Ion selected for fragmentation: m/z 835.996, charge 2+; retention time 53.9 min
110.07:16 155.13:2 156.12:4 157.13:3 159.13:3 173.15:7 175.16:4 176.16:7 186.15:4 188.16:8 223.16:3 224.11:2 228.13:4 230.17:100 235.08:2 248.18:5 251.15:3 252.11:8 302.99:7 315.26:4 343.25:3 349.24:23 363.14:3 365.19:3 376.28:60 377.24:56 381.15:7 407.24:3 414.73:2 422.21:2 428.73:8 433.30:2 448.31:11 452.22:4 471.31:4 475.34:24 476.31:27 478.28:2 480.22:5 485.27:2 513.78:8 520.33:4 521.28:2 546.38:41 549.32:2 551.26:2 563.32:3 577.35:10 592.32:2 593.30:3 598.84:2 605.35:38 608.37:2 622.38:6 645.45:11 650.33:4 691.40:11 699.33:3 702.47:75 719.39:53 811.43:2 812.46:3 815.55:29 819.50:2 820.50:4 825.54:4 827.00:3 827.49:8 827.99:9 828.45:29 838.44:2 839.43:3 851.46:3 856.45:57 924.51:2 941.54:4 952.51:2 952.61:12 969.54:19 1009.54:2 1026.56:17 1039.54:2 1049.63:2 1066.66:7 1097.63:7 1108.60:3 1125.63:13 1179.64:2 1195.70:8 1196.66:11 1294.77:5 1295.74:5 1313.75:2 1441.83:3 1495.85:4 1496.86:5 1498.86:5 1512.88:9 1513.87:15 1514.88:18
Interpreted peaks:
110.07 → imm. H
223.16 → internal-HI-CO
224.11 → internal-NH-CO
228.13 → internal-GVA
230.17 → whole tag
251.15 → internal-HI
252.11 → internal-NH
349.24 → a1
363.14 → internal-ENH-H2O
365.19 → internal-NHI
376.28 → y1
377.24 → b1
381.15 → internal-ENH
407.24 → internal-HIGV
422.21 → internal-NHIG
428.73 → b5²⁺
448.31 → a2
475.34 → y2
476.31 → b2
480.22 → internal-VENH
485.27 → b6²⁺
513.78 → b7²⁺
546.38 → y3
563.32 → b8²⁺
577.35 → a3
598.84 → b9²⁺
605.35 → b3
645.45 → y4
691.40 → a4
702.47 → y5
719.39 → b4
815.55 → y6
827.00 → precursor-H2O²⁺
827.49 → precursor-NH3²⁺
827.99 → precursor-NH3²⁺ M+1
828.45 → a5
838.44 → b5-H2O
839.43 → b5-NH3
856.45 → b5
941.54 → a6
952.51 → b6-NH3
952.61 → y7
969.54 → b6
1009.54 → b7-NH3
1026.56 → b7
1049.63 → y8-NH3
1066.66 → y8
1097.63 → a8
1108.60 → b8-NH3
1125.63 → b8
1179.64 → b9-NH3
1195.70 → y9
1196.66 → b9
1294.77 → y10
Likeliest peptide: (tmt)-FVENHIGVAVK(tmt) (99%)
Chemical formula: C72[13C]8H129N17[15N]2O19
Calculated monoisotopic mass: 1669.9921 Da
Bonds covered: 10 of 10
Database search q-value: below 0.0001
Protein's organism: Equus caballus
Precursor neutral mass: 1669.977 Da
Residues whose order the peaks leave open: none

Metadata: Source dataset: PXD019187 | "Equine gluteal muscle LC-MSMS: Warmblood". Sample: Equus caballus. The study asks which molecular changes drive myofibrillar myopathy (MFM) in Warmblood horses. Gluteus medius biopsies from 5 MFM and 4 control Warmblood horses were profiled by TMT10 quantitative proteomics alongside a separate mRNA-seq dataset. The protein sample was treated with trypsin for digestion. The mass spectrometer used for acquisition was Q Exactive HF.